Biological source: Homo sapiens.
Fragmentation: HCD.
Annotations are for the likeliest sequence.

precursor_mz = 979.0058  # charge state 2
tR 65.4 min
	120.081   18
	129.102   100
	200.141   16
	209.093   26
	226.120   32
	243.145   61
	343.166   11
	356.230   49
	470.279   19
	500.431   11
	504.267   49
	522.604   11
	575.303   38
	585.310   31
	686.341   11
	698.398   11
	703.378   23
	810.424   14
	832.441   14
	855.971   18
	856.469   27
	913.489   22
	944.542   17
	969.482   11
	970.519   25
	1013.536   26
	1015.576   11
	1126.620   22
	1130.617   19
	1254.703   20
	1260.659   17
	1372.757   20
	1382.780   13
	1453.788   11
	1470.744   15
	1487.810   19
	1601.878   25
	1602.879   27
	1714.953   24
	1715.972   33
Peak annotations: b2 (243.145) | y4 (504.267) | b3 (356.230) | y5 (575.303) | b2-NH3 (226.120) | b4 (470.279) | y6-NH3 (686.341)
Ranked matches: {"NKLNDLEDALQQAKEDL": "90%"}
Mass error: +8.7 ppm
Organism: Homo sapiens
Measured neutral mass: 1955.997 Da